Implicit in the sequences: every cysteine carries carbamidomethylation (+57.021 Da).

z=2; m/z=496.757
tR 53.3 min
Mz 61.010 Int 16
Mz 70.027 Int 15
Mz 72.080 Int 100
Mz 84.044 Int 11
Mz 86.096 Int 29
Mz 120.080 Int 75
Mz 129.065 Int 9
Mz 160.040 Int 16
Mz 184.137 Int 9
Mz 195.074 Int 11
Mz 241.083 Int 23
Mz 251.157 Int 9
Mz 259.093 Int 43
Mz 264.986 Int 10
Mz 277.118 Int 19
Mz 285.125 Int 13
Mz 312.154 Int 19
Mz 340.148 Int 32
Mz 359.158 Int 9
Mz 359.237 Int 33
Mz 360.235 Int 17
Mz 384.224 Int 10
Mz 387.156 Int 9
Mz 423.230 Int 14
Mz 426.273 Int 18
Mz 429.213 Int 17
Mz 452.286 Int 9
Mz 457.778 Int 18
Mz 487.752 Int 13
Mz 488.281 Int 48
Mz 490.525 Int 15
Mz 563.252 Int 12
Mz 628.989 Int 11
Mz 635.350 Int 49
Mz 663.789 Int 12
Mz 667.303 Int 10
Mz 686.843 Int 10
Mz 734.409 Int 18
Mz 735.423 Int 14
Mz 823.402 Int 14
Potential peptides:
#1 EEVFQ[+0.9840]ALR [confident, 98%]
Monoisotopic mass: 991.4975 Da | Bonds covered: 4 of 7 | Source protein: Extracellular solute-binding protein (rbsB-2, I3R826) | Stretches of unproven order: A6-R8
Labelled peaks:
72.080	imm. V
84.044	imm. E-H2O
86.096	imm. L/I
120.080	imm. F
241.083	b(2)-H2O
259.093	b(2)
277.118	int. FQ[+0.9840]
340.148	b(3)-H2O
359.237	y(3)
423.230	y(7)-H2O 2+
487.752	prec-H2O 2+
488.281	y(4)
635.350	y(5)
734.409	y(6)

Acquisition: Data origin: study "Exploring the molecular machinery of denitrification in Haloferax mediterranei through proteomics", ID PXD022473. Organism(s): Haloferax mediterranei ATCC 33500. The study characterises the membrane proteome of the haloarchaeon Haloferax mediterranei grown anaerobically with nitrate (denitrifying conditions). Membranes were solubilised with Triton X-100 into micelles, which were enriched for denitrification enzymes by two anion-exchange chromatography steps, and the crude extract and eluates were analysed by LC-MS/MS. Experimental condition: strain: R-4 (ATCC 33500); material: membrane fraction (detergent micelles); genotype: wild type; treatment: anaerobic with 50 mM nitrate (denitrifying); time: 6 days anaerobic incubation; medium: 20% salt water with 0.5% yeast extract; extract: Triton X-100 solubilised membrane proteins; method: reversed-phase peptide LC, positive ESI QTOF, Auto MS/MS. The proteins had been digested by trypsin. MS/MS fragmentation: CID.